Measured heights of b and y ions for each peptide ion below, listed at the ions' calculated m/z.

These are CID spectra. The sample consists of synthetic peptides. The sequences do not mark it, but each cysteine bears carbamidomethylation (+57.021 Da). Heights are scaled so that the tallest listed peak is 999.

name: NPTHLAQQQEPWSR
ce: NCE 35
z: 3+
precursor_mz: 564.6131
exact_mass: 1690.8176
mz: [175.12, 212.10, 224.62, 262.15, 273.15, 317.67, 337.67, 381.70, 401.70, 445.73, 448.23, 450.21, 465.73, 509.76, 529.75, 545.28, 574.28, 621.81, 634.33, 674.33, 690.34, 715.84, 740.87, 759.36, 762.39, 789.39, 802.38, 890.45, 930.44, 1018.51, 1147.55]
intensity: [10, 10, 10, 50, 170, 20, 20, 80, 40, 210, 60, 30, 90, 440, 110, 999, 340, 40, 150, 380, 20, 120, 30, 20, 140, 30, 160, 60, 60, 30, 50]
ion: ["y1+", "b2+", "y3++", "y2+", "y4++", "b6++", "y5++", "b7++", "y6++", "b8++", "y3+", "b4+", "y7++", "b9++", "y8++", "y4+", "b10++", "y10++", "b6+", "y5+", "y11++", "b12++", "y12++", "b13++", "b7+", "y13++", "y6+", "b8+", "y7+", "b9+", "b10+"]

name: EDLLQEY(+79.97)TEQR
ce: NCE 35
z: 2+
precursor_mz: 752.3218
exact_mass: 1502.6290
mz: [245.08, 303.18, 358.16, 388.65, 432.22, 453.17, 471.24, 517.20, 533.27, 573.74, 599.30, 630.29, 728.35, 776.30, 905.34, 971.38, 1033.40, 1072.42, 1146.48, 1201.47, 1259.57, 1329.52, 1374.59]
intensity: [70, 150, 180, 40, 160, 300, 190, 190, 370, 460, 180, 300, 250, 819, 999, 100, 350, 50, 230, 70, 60, 90, 10]
ion: ["b2+", "y2+", "b3+", "y5++", "y3+", "y6++", "b4+", "y7++", "y4+", "y8++", "b5+", "y9++", "b6+", "y5+", "y6+", "b7+", "y7+", "b8+", "y8+", "b9+", "y9+", "b10+", "y10+"]

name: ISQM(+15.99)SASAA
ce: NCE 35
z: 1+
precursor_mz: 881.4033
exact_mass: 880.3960
mz: [476.22, 553.23, 563.25, 634.29, 681.29, 721.32, 768.32, 792.36]
intensity: [60, 70, 40, 220, 140, 150, 20, 999]
ion: ["b4+", "y6+", "b5+", "b6+", "y7+", "b7+", "y8+", "b8+"]

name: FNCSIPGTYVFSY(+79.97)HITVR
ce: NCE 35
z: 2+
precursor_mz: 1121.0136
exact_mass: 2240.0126
mz: [375.24, 422.15, 488.32, 509.18, 622.27, 625.38, 733.35, 761.86, 810.38, 866.93, 868.41, 877.39, 910.44, 955.44, 990.46, 1033.96, 1040.45, 1047.48, 1102.51, 1139.52, 1201.58, 1286.59, 1364.64, 1465.69, 1522.71, 1619.76, 1732.85, 1819.88, 1866.79]
intensity: [30, 10, 20, 20, 70, 50, 10, 40, 519, 60, 40, 20, 40, 100, 70, 20, 40, 30, 210, 20, 90, 20, 80, 30, 80, 999, 10, 10, 40]
ion: ["y3+", "b3+", "y4+", "b4+", "b5+", "y5+", "y11++", "y12++", "y13++", "y14++", "y6+", "b8+", "y15++", "y7+", "y16++", "b17++", "b9+", "y17++", "y8+", "b10+", "y9+", "b11+", "y10+", "y11+", "y12+", "y13+", "y14+", "y15+", "b15+"]

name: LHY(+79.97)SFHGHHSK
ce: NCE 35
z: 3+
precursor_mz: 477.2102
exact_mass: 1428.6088
mz: [147.11, 186.11, 234.14, 247.59, 251.15, 254.63, 283.15, 291.11, 351.68, 364.64, 371.20, 425.21, 433.17, 461.68, 468.73, 494.18, 508.26, 530.21, 565.28, 581.21, 590.24, 598.74, 642.26, 658.77, 728.28, 865.34, 922.36]
intensity: [50, 10, 240, 10, 380, 30, 20, 10, 80, 50, 60, 70, 589, 609, 559, 60, 40, 140, 140, 420, 999, 350, 160, 310, 20, 10, 10]
ion: ["y1+", "y3++", "y2+", "b3++", "b2+", "y4++", "y5++", "b4++", "y6++", "b5++", "y3+", "y7++", "b6++", "b7++", "y8++", "b3+", "y4+", "b8++", "y5+", "b4+", "y9++", "b9++", "b10++", "y10++", "b5+", "b6+", "b7+"]

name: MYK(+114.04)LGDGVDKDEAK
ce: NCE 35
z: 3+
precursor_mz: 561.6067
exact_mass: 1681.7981
mz: [218.15, 295.11, 347.19, 353.17, 402.71, 431.22, 440.21, 462.22, 488.73, 489.74, 517.24, 537.25, 547.25, 573.79, 590.31, 611.30, 650.33, 668.81, 694.85, 705.34, 707.35, 733.34, 768.85, 776.39, 804.41, 822.38, 861.43, 879.40, 1033.48]
intensity: [180, 80, 40, 10, 20, 380, 40, 20, 40, 40, 190, 220, 60, 310, 50, 10, 80, 110, 999, 110, 20, 390, 40, 370, 10, 90, 40, 10, 10]
ion: ["y2+", "b2+", "y3+", "y6++", "y7++", "y8++", "b7++", "y4+", "y9++", "b8++", "y10++", "b3+", "b9++", "y11++", "y5+", "b10++", "b4+", "b11++", "y12++", "y6+", "b5+", "b12++", "b13++", "y13++", "y7+", "b6+", "y8+", "b7+", "y10+"]

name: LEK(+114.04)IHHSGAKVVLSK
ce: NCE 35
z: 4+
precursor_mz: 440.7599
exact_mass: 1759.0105
mz: [147.11, 223.65, 234.14, 243.13, 273.19, 337.23, 342.54, 347.23, 368.21, 388.23, 401.26, 405.89, 444.78, 446.30, 471.94, 480.26, 485.27, 506.64, 508.77, 509.63, 513.31, 538.64, 544.29, 545.37, 549.65, 581.84, 598.36, 608.33, 638.38, 657.87, 707.40, 735.41]
intensity: [20, 10, 50, 90, 60, 30, 160, 150, 30, 70, 30, 50, 20, 90, 30, 10, 40, 999, 20, 20, 110, 50, 699, 100, 729, 70, 20, 260, 20, 20, 20, 40]
ion: ["y1+", "y4++", "y2+", "b2+", "y5++", "y6++", "y10+++", "y3+", "b5++", "y11+++", "y8++", "b10+++", "y9++", "y4+", "b12+++", "b7++", "b3+", "y13+++", "b8++", "b13+++", "y10++", "b14+++", "b9++", "y5+", "y14+++", "y11++", "b4+", "b10++", "y12++", "b11++", "b12++", "b5+"]

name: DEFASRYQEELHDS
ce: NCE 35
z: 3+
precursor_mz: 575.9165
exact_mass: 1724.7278
mz: [245.08, 353.66, 358.14, 392.15, 435.19, 463.18, 471.22, 499.22, 510.72, 550.21, 563.74, 588.77, 600.26, 628.26, 632.28, 667.80, 706.32, 729.30, 741.34, 753.34, 810.85, 857.36, 1020.43]
intensity: [222, 20, 20, 101, 20, 61, 40, 40, 30, 20, 40, 30, 30, 20, 242, 404, 30, 71, 999, 30, 20, 20, 20]
ion: ["b2+", "b6++", "y3+", "b3+", "b7++", "b4+", "y4+", "b8++", "y8++", "b5+", "b9++", "y9++", "y5+", "b10++", "y10++", "y11++", "b6+", "y6+", "y12++", "b12++", "b13++", "y7+", "y8+"]

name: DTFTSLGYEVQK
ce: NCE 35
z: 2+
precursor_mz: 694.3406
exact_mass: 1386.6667
mz: [217.08, 275.17, 364.15, 374.24, 418.73, 462.25, 465.20, 503.28, 512.77, 552.23, 586.30, 636.83, 665.31, 666.35, 722.34, 723.37, 836.45, 885.40, 923.48, 1014.44, 1024.53, 1113.51, 1171.60, 1241.57]
intensity: [20, 40, 30, 90, 20, 30, 110, 260, 20, 50, 300, 170, 430, 719, 100, 999, 320, 230, 270, 70, 170, 90, 40, 200]
ion: ["b2+", "y2+", "b3+", "y3+", "y7++", "y8++", "b4+", "y4+", "y9++", "b5+", "y10++", "y11++", "b6+", "y5+", "b7+", "y6+", "y7+", "b8+", "y8+", "b9+", "y9+", "b10+", "y10+", "b11+"]

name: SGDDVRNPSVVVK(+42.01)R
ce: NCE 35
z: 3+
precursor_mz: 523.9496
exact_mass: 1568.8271
mz: [175.12, 222.65, 260.09, 272.18, 321.72, 345.22, 372.67, 375.11, 413.76, 421.19, 444.29, 464.71, 470.78, 474.18, 514.24, 543.36, 548.83, 563.78, 598.37, 613.31, 630.28, 642.43, 655.88, 698.36, 713.39, 729.46, 741.90, 744.33, 826.51, 928.41, 1027.48, 1126.55]
intensity: [20, 20, 50, 150, 60, 160, 20, 60, 210, 30, 500, 559, 20, 70, 589, 999, 200, 210, 160, 90, 20, 549, 250, 50, 120, 50, 30, 110, 10, 60, 90, 10]
ion: ["y1+", "y3++", "b3+", "y4++", "y5++", "y2+", "b7++", "b4+", "y7++", "b8++", "y3+", "b9++", "y8++", "b5+", "b10++", "y4+", "y9++", "b11++", "y10++", "b12++", "b6+", "y5+", "y11++", "b13++", "y12++", "y6+", "y13++", "b7+", "y7+", "b9+", "b10+", "b11+"]

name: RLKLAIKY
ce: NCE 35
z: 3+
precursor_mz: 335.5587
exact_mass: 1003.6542
mz: [135.60, 182.08, 199.65, 247.65, 256.19, 270.19, 291.71, 304.19, 310.18, 348.25, 398.29, 412.30, 423.26, 424.78, 494.30, 511.37, 582.41, 607.38, 695.49]
intensity: [547, 233, 27, 794, 725, 178, 137, 534, 192, 55, 999, 780, 438, 123, 698, 55, 27, 110, 110]
ion: ["b2++", "y1+", "b3++", "y4++", "b4++", "b2+", "b5++", "y5++", "y2+", "b6++", "b3+", "b7++", "y3+", "y7++", "y4+", "b4+", "b5+", "y5+", "b6+"]

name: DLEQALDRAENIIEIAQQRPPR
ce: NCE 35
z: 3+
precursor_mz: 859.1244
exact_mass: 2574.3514
mz: [358.16, 369.22, 426.74, 471.24, 483.29, 486.22, 506.76, 525.33, 547.81, 557.26, 571.28, 604.35, 628.30, 653.38, 660.89, 670.34, 684.84, 717.91, 741.38, 781.44, 782.43, 785.37, 805.90, 817.95, 896.00, 897.97, 941.47, 953.52, 961.99, 965.56, 1012.51, 1026.02, 1045.58, 1094.61, 1104.07, 1109.61, 1141.55, 1152.60, 1174.13, 1201.13, 1207.69, 1255.59, 1368.68, 1481.76, 1610.80]
intensity: [48, 333, 48, 48, 285, 48, 95, 48, 48, 143, 95, 95, 238, 95, 48, 143, 190, 571, 143, 238, 285, 190, 95, 571, 951, 95, 143, 95, 48, 95, 95, 48, 48, 95, 999, 95, 238, 95, 48, 95, 48, 190, 143, 95, 190]
ion: ["b3+", "y3+", "y7++", "b8++", "y8++", "b4+", "b9++", "y4+", "y9++", "b5+", "b10++", "y10++", "b11++", "y5+", "y11++", "b6+", "b12++", "y12++", "b13++", "y6+", "y13++", "b7+", "b14++", "y14++", "y15++", "b16++", "b8+", "y16++", "b17++", "y8+", "b9+", "b18++", "y18++", "y9+", "b19++", "y19++", "b10+", "b20++", "y20++", "b21++", "y10+", "b11+", "b12+", "b13+", "b14+"]

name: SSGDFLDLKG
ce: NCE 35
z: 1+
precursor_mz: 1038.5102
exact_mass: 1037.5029
mz: [317.22, 347.12, 432.25, 494.19, 545.33, 607.27, 692.40, 722.30, 807.42, 835.38, 864.45, 951.48, 963.48]
intensity: [60, 60, 160, 130, 110, 310, 639, 949, 230, 999, 190, 30, 310]
ion: ["y3+", "b4+", "y4+", "b5+", "y5+", "b6+", "y6+", "b7+", "y7+", "b8+", "y8+", "y9+", "b9+"]